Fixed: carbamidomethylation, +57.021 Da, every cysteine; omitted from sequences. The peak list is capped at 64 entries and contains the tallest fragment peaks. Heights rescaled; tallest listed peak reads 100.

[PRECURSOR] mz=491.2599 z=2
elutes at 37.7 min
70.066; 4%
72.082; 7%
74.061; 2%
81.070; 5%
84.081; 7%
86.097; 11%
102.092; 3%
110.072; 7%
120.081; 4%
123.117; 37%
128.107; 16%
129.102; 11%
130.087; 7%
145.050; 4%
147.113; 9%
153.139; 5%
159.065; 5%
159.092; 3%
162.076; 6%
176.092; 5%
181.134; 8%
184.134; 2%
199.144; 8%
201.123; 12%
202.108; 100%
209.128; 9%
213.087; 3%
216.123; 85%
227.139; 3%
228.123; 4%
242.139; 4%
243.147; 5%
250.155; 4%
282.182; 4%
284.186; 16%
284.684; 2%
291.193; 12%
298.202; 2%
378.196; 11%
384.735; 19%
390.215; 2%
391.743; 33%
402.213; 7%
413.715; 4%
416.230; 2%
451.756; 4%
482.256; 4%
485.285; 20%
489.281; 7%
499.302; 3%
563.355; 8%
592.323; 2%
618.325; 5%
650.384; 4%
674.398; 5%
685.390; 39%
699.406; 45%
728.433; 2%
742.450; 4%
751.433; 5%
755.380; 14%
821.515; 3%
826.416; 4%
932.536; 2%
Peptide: [+42.0106]-LAHEVGWK
Est. probability: 0.70
Measured neutral mass: 980.505 Da
Labelled peaks:
72.08	V immonium
84.08	K-NH3 immonium
86.10	L/I immonium
110.07	H immonium
128.11	a1
129.10	y1-H2O
130.09	y1-NH3
147.11	y1
159.09	W immonium
199.14	a2
209.13	b2-H2O
227.14	b2
378.20	y6^2
390.22	y3
413.72	y7^2
482.26	p-H2O^2
489.28	y4
618.33	y5
755.38	y6
826.42	y7

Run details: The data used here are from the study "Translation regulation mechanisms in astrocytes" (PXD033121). Species sampled: Mus musculus. Proteins were digested with trypsin. MS2 spectra: HCD, acquired on Q Exactive HF.